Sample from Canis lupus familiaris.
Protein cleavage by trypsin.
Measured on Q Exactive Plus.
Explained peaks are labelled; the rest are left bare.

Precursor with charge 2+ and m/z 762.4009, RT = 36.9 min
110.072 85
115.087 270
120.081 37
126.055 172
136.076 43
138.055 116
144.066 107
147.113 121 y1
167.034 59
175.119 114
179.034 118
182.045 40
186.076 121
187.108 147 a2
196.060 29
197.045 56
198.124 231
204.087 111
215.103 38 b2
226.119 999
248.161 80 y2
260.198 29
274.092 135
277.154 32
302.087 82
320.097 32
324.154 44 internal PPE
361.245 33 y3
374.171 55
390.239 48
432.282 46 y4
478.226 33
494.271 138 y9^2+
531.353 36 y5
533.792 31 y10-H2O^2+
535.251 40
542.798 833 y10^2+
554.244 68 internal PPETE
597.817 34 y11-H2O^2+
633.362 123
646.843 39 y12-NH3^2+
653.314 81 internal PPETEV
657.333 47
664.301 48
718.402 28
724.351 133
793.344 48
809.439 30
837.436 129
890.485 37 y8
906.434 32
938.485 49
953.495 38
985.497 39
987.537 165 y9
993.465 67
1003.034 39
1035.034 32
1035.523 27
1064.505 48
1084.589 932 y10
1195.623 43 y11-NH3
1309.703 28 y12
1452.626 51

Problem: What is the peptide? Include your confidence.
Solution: DVPQPPETEVALTK - 99%

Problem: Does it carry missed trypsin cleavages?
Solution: No missed cleavages.

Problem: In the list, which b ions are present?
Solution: b2.

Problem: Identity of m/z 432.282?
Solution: Ion y4 is the peak at m/z 432.282: the last 4 residues (ALTK), charge 1+.

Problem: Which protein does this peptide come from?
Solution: Microtubule-associated protein (MAP4, A0A8C0P3H4), residues 639 to 652.